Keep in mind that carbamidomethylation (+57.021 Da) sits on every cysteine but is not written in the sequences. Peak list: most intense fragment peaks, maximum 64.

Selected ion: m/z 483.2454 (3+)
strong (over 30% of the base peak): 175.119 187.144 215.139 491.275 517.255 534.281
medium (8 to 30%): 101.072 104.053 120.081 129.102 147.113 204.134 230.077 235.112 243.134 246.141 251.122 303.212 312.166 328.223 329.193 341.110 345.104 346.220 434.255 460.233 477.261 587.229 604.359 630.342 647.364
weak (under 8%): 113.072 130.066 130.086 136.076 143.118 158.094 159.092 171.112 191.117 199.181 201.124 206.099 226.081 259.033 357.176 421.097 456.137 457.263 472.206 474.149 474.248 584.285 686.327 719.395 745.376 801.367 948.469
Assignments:
  175.119 y1
  346.220 y2
  477.261 y3
  534.281 y4
  647.364 y5
  215.139 b2
  328.223 b3
  457.263 b4
  686.327 b6
  801.367 b7
  158.094 y1-NH3
  329.193 y2-NH3
  460.233 y3-NH3
  517.255 y4-NH3
  630.342 y5-NH3
  745.376 y6-NH3
  187.144 a2
  143.118 int. LG-CO
  171.112 int. LG
  230.077 int. ND
  243.134 int. LE
  345.104 int. NDD
  357.176 int. LEN
  472.206 int. LEND
  474.149 int. ENDD
  104.053 M immonium
Matches:
#1 TLLENDDLGMK(carb)R (good)
Modifications: carbamylation on K11; Elemental formula: C59H102N18O22S; Calculated mass: 1446.7137 Da; Mass error: +0.5 ppm; Matched intensity: 64%; Bond coverage: 9 of 11; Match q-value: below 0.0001; Observed mass: 1446.714 Da; Stretches of unproven order: T1-L2, N5-D6

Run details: The sample was obtained from Dreissena polymorpha. Cleaved with trypsin. MS/MS acquired on Q Exactive HF.